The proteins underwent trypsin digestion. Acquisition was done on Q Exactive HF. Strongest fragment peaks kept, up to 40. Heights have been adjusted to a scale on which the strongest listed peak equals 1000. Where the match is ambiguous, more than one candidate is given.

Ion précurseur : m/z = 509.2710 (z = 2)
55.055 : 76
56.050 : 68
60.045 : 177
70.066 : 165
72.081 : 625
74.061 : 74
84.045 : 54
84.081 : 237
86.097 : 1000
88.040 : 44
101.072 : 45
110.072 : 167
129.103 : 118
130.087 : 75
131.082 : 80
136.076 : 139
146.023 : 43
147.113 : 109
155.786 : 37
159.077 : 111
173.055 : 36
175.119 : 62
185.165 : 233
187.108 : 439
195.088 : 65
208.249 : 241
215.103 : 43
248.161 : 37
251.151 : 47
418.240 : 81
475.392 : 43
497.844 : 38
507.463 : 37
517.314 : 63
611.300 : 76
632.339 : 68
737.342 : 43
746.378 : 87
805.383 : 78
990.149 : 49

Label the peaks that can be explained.
175.119: y1
418.240: y4
517.314: y5
632.339: y6
746.378: y7
159.077: b2
60.045: a1
131.082: a2
187.108: int. DV-28
215.103: int. DV
72.081: imm V
74.061: imm T
86.097: imm L/I
88.040: imm D

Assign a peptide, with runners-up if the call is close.
SALNDVTAAR, 0.99

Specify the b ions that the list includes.
b2.